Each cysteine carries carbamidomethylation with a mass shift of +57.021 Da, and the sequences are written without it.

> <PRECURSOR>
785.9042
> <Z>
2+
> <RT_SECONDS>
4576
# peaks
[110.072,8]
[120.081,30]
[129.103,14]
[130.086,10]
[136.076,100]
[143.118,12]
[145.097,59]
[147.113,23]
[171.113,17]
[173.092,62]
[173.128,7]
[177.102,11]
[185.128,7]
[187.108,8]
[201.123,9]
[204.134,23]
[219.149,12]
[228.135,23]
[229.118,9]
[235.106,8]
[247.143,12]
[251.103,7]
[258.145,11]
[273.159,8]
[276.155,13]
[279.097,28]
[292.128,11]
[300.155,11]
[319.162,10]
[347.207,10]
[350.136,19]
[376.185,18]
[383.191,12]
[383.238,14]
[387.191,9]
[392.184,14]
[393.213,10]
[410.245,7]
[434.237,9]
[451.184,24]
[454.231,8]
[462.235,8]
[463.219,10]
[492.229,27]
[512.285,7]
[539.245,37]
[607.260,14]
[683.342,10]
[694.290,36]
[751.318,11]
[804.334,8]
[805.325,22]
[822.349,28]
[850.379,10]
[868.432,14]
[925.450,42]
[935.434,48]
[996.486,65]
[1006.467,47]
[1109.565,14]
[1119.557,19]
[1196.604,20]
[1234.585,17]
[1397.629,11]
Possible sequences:
1) GLGFSIAGGQGNEHVK [0.99]
Modified residues: none; Formula: C68H107N21O22; Theoretical neutral mass: 1569.7900 Da; Bond coverage: 11 of 15; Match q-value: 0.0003; Taxon: Caenorhabditis elegans; Residues the ladder does not order: G1-L2, G9-Q10, G11-N12, H14-V15
Identified fragments: [(996.486, "y10"), (925.450, "y9"), (120.081, "Imm-F"), (147.113, "y1"), (228.135, "b3"), (1196.604, "y12"), (171.113, "b2"), (129.103, "y1-H2O"), (1109.565, "y11"), (868.432, "y8"), (383.238, "y3"), (143.118, "a2"), (292.128, "int. GFS"), (683.342, "y6"), (130.086, "y1-NH3"), (434.237, "a5"), (462.235, "b5"), (110.072, "Imm-H"), (512.285, "y4")]
Likely co-fragmented peptide: TAYDLALQSDSEEK, charge 2, m/z 785.37; its peaks: b2 173.092, y2 276.155, b4 451.184, y4 492.229, y5 607.260, y6 694.290, y7 822.349, y8 935.434, y9 1006.467, y10 1119.557, y11 1234.585

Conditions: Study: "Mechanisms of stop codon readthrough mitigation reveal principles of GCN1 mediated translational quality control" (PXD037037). Species in the dataset: Caenorhabditis elegans and Homo sapiens. Digested with trypsin. Which instrument and fragmentation? Q Exactive HF and HCD.